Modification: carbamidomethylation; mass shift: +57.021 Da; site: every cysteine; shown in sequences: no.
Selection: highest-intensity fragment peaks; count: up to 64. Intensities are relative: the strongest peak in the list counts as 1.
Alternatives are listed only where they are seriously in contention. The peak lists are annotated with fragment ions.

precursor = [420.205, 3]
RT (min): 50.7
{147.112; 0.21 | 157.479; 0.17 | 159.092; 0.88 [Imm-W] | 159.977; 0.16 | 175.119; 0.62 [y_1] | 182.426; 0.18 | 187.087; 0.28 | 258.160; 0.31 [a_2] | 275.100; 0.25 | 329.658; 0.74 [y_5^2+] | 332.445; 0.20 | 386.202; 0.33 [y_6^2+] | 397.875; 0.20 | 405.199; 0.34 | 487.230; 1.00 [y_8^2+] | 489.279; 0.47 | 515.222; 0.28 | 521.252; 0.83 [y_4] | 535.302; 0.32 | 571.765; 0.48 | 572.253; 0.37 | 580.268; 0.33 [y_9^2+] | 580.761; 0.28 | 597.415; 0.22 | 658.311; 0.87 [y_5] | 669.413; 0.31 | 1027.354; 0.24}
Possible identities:
1. VWSDIHCSVR: 99%
Mods: only the fixed ones
Elemental formula: C54H83N17O16S
Monoisotopic mass: 1257.5924 Da
Matched intensity: 54%
Stretches of unproven order: S3-D4, C7-V9

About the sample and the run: The sample material stems from Arabidopsis thaliana. Purified TPLATE complex crosslinked with DSSO in solution, reduced, alkylated, Trypsin/LysC digested; nanoLC on 50 cm μPAC C18 column, Orbitrap Fusion Lumos data-dependent acquisition with stepped HCD. enzyme=trypsin.